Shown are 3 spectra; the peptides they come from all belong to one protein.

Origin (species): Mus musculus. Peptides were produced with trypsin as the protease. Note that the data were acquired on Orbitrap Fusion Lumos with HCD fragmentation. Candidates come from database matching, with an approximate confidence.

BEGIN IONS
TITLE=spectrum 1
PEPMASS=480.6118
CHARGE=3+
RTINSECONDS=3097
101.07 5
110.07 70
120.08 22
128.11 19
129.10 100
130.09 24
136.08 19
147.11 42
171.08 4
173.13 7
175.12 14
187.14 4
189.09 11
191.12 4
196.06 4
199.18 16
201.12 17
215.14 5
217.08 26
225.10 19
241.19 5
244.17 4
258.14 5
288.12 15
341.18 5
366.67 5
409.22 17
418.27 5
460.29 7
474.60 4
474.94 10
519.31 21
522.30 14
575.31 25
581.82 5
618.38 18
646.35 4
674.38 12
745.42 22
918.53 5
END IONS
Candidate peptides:
* HSLAIGDKVTGTIK | almost certain
Interpreted peaks:
mz,ion
110.07,imm H
129.10,y1-18
130.09,y1-17
147.11,y1
187.14,int. TI-28
201.12,y4-17^2
215.14,int. TI
225.10,b2
258.14,int. VTG
409.22,b4
418.27,y4
519.31,y5
522.30,b5
581.82,b12-18^2
618.38,y6
918.53,y9

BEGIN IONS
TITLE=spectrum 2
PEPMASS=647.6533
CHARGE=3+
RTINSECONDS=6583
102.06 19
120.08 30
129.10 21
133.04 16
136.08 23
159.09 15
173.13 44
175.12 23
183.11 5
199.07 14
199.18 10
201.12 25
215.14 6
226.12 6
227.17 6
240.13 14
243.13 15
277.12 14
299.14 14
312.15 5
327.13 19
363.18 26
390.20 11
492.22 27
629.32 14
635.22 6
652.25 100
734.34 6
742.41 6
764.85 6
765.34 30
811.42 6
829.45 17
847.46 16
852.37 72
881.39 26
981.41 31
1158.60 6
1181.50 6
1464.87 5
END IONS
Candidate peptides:
* EKFEILSLESLC(+57.02)EGMR | almost certain
Interpreted peaks:
mz,ion
102.06,a1
120.08,imm F
133.04,imm C(cam)
173.13,int. LS-28
175.12,y1
183.11,int. LS-18
199.18,int. IL-28
201.12,int. LS
215.14,int. EI-28
227.17,int. IL
240.13,b2-18
243.13,int. EI
277.12,int. FE
363.18,y3
390.20,int. FEI
492.22,y4
629.32,b5-18
635.22,y5-17
652.25,y5
742.41,b6-18
765.34,y6
829.45,b7-18
847.46,b7
852.37,y7
981.41,y8
1158.60,b10-18

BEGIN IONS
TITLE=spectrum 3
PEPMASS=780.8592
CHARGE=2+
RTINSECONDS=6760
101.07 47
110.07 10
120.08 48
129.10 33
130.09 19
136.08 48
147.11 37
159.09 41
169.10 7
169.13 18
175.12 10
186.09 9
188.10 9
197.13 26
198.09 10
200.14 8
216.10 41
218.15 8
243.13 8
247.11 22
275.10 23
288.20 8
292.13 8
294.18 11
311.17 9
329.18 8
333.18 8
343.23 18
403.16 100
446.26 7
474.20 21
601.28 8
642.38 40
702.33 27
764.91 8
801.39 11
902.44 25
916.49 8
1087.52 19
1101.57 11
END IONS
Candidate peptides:
* (-17.03)-QYQAGQTVTC(+57.02)FFK | almost certain
Interpreted peaks:
mz,ion
101.07,imm Q
120.08,imm F
129.10,y1-18
130.09,y1-17
136.08,imm Y
147.11,y1
186.09,int. GQ
247.11,a2
275.10,b2
292.13,int. YQ
294.18,y2
403.16,b3
474.20,b4
601.28,y4
702.33,y5
801.39,y6
902.44,y7
1087.52,y9
Likely also present: NTLEWC(+57.02)LPVIDAK [z=2] - b2 216.10, y2 218.15, b3 329.18, y3 333.18, y4 446.26, y6 642.38, y9 1101.57

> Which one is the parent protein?
Protein RRP5 homolog (Pdcd11, Q6NS46).